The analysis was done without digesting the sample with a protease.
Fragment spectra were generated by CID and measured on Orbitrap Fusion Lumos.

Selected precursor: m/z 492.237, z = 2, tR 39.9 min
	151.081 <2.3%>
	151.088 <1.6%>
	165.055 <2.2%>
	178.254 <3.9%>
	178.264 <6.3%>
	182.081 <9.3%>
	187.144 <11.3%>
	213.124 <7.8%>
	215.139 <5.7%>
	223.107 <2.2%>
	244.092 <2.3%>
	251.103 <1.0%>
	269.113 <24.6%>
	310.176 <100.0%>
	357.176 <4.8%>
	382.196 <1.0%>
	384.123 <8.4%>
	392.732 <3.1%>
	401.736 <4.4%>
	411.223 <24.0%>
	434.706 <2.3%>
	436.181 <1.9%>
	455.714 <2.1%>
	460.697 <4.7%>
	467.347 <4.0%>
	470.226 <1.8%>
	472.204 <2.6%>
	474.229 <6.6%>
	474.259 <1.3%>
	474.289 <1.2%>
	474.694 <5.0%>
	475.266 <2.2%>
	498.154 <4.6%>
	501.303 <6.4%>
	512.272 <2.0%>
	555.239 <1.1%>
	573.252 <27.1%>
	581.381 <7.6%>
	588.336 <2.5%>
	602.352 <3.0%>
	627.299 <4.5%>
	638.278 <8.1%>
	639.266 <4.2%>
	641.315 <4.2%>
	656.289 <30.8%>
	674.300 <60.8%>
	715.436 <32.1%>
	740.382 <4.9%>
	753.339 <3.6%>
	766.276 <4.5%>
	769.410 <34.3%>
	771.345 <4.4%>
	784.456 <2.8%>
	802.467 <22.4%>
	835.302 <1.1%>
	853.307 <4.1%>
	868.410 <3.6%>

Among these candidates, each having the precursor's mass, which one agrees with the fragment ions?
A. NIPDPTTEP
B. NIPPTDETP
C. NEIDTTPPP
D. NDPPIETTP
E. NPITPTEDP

C, sequence NEIDTTPPP.

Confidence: secure
Ion assignments:
213.124 → y2
310.176 → y3
411.223 → y4
512.272 → y5
627.299 → y6
740.382 → y7
244.092 → b2
357.176 → b3
472.204 → b4
573.252 → b5
674.300 → b6
771.345 → b7
868.410 → b8
555.239 → b5-H2O
656.289 → b6-H2O
753.339 → b7-H2O
Likely interfering peptide: TIKSATISY (2+, m/z 492.27): y1 182.081, b2 215.139, y2 269.113, y3 382.196, b5 501.303, b6 602.352, y6 641.315, b7 715.436, y7 769.410, b8 802.467